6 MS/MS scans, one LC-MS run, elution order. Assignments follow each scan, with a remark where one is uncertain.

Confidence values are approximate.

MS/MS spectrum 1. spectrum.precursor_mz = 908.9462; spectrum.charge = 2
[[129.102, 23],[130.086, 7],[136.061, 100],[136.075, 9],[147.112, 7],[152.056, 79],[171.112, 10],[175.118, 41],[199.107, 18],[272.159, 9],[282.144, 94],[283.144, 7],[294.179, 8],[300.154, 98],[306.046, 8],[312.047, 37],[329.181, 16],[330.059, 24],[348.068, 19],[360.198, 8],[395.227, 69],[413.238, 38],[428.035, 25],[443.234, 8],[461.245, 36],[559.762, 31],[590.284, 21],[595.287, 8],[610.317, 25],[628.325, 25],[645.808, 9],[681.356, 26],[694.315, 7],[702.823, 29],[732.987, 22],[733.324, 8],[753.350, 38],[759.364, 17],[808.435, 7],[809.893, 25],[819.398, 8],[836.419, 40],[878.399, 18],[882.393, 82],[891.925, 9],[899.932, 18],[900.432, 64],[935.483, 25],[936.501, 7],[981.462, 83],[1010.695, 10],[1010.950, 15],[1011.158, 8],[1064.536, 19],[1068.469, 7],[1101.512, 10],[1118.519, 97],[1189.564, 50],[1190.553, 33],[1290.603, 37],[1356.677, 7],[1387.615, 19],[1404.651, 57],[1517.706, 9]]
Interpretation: (fo)-GITINTAHVEYETANR
Probability: 0.85
Alternative assignments: another sequence or form, 0.15
Fragment ions:
300.154,b(3)
1118.519,y(9)
282.144,b(3)-H2O
981.462,y(8)
882.393,y(7)
395.227,b(4)-H2O
900.432,precursor-NH3++
1404.651,y(12)
1189.564,y(10)
175.118,y(1)
836.419,b(8)
753.350,y(6)
413.238,b(4)
1290.603,y(11)
461.245,y(4)
559.762,y(9)++
702.823,y(12)++
681.356,b(7)-H2O
610.317,b(6)-H2O
628.325,b(6)
809.893,y(14)++
935.483,b(9)
590.284,y(5)
1387.615,y(12)-NH3
1064.536,b(10)
899.932,precursor-H2O++
199.107,b(2)
759.364,y(13)++
329.181,int. TIN
171.112,a(2)
272.159,a(3)
136.075,imm. Y
645.808,y(11)++
595.287,y(10)++
360.198,y(3)
819.398,b(8)-NH3
443.234,y(4)-H2O
694.315,y(12)-NH3++

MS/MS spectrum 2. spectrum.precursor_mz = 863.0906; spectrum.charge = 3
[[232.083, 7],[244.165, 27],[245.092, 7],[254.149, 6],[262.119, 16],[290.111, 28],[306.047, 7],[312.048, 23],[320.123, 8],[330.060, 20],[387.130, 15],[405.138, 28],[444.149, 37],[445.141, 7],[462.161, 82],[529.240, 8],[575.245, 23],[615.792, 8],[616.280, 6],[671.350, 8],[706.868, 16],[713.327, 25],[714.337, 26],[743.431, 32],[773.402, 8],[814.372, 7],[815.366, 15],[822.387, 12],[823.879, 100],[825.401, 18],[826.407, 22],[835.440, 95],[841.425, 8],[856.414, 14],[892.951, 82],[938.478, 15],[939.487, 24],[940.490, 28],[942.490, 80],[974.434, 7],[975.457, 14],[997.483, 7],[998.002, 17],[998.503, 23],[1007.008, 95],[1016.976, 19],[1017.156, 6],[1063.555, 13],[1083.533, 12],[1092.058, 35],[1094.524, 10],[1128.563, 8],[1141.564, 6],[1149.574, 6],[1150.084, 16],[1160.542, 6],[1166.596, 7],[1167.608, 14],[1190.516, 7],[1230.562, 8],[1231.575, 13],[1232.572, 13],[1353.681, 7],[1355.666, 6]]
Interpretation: (fo)-NFDGLEVDGTVAQINQDGQLNRR
Probability: 0.35
Alternative assignments: another sequence or form, 0.65
Fragment ions:
835.440,y(15)++
1007.008,y(18)++
892.951,y(16)++
462.161,b(4)
942.490,y(17)++
444.149,b(4)-H2O
1092.058,y(20)++
743.431,y(6)
405.138,b(3)
290.111,b(2)
998.503,y(18)-NH3++
575.245,b(5)
998.002,y(18)-H2O++
1150.084,y(21)++ isotope
706.868,y(12)++
262.119,a(2)
387.130,b(3)-H2O
1063.555,y(19)++
1083.533,y(9)-NH3
841.425,y(7)-NH3
671.350,y(11)++
320.123,int. FDG
445.141,b(4)-NH3
1149.574,y(21)++

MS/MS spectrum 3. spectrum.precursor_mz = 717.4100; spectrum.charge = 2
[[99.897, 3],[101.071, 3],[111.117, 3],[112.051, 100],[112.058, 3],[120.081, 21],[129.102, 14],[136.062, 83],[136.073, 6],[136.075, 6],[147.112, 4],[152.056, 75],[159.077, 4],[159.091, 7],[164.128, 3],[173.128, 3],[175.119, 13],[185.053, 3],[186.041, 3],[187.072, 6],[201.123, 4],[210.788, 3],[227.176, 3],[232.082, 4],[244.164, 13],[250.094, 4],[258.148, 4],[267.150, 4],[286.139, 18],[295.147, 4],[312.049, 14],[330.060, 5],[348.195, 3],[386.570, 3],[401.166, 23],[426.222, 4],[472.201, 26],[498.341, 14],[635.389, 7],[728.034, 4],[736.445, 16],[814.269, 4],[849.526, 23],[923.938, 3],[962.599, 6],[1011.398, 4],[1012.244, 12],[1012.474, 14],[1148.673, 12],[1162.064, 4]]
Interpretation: (fo)-SAVDAILTHPLIR
Probability: 0.85
Alternative assignments: another sequence or form, 0.15
Fragment ions:
472.201,b(5)
849.526,y(7)
401.166,b(4)
286.139,b(3)
736.445,y(6)
498.341,y(4)
175.119,y(1)
1148.673,y(10)
635.389,y(5)
187.072,b(2)
962.599,y(8)
159.077,a(2)
258.148,a(3)

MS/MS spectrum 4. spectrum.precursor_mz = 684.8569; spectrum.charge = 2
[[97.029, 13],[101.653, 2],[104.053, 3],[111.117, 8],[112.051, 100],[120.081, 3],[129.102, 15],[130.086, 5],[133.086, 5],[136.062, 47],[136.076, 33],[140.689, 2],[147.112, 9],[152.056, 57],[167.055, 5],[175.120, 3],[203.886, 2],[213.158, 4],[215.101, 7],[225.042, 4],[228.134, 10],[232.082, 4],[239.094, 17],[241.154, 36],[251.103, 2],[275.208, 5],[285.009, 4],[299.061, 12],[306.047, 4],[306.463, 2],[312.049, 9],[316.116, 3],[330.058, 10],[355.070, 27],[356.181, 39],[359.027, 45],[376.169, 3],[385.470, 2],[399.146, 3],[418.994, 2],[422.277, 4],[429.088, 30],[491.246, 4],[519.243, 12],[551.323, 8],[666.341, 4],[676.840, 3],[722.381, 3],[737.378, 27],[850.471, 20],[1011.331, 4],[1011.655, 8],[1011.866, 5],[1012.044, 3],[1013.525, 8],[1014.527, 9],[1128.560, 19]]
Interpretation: (fo)-IVDYLADEFKK
Probability: 0.85
Alternative assignments: another sequence or form, 0.15
Fragment ions:
356.181,b(3)
241.154,b(2)
136.076,imm. Y
737.378,y(6)
850.471,y(7)
1128.560,y(9)
129.102,y(1)-H2O
519.243,b(4)
147.112,y(1)
1014.527,y(8) isotope
1013.525,y(8)
551.323,y(4)
130.086,y(1)-NH3
275.208,y(2)
666.341,y(5)
491.246,a(4)
213.158,a(2)
422.277,y(3)
120.081,imm. F

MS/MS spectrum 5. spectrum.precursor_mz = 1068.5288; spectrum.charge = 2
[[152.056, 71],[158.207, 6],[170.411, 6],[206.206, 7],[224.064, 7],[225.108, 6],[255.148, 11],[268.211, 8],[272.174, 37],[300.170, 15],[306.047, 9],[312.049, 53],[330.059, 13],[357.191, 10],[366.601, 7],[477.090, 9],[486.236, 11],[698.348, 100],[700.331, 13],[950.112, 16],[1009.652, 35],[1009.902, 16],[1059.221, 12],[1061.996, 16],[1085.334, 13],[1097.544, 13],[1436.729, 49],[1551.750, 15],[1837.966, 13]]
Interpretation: WLGEVDPEIWNVPFYGSK
Probability: 0.90
Fragment ions:
698.348,y(6)
1436.729,y(12)
272.174,a(2)
300.170,b(2)
1551.750,y(13)
700.331,b(6)
1097.544,y(9)
486.236,b(4)
357.191,b(3)

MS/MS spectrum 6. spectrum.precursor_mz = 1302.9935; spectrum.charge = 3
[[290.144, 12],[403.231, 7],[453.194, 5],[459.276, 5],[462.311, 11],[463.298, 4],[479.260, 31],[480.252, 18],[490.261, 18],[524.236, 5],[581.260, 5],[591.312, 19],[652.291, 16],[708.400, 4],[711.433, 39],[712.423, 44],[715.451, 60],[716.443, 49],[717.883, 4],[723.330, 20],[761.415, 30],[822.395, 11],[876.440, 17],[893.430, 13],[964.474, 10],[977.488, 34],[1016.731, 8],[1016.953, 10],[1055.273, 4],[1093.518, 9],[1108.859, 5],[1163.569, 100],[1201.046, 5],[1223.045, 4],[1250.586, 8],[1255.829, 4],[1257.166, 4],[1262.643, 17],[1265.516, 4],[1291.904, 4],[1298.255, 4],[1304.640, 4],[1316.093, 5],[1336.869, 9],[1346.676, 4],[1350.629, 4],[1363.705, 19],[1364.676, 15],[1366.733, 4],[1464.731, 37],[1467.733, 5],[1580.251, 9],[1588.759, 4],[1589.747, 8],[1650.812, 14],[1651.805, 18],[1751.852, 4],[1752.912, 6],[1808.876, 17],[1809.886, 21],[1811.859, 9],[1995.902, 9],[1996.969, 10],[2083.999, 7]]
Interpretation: unknown

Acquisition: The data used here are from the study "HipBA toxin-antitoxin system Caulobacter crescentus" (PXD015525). The sample derives from Caulobacter vibrioides NA1000. The sample: strain: NA1000; material: cells; genotype: wild type; time: exponential phase; medium: PYE; extract: SCX fraction, IMAC phosphopeptide enrichment. Digest: trypsin. Instrument: Q Exactive, HCD.